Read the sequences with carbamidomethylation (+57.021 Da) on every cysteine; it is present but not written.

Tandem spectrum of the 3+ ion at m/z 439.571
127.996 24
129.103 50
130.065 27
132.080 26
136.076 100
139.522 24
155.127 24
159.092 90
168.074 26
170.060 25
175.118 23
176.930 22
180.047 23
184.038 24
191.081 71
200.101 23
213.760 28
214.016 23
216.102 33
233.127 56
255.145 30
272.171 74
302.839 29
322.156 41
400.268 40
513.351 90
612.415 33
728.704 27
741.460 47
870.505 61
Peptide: PYWEEVIKPR
Estimated probability: 0.99
PTMs: none | Protein match: 2,3-bisphosphoglycerate-dependent phosphoglycerate mutase (gpmA, B4EST0) | Residues: 163-172 | Precursor neutral mass: 1315.691 Da | Order not fixed by the main ion series: P1-W3
Ion assignments:
136.076 → immonium Y
159.092 → immonium W
175.118 → y1
233.127 → a2
255.145 → y2-NH3
272.171 → y2
400.268 → y3
513.351 → y4
612.415 → y5
741.460 → y6
870.505 → y7

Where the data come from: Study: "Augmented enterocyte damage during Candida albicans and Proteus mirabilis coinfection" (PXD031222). Species in the dataset: Candida albicans and Proteus mirabilis HI4320. Sample details: strain: HI4320; medium: KBM cell culture medium; treatment: none (unconditioned medium); time: 5 h. The protein sample was treated with trypsin for digestion. The data come from Q Exactive HF.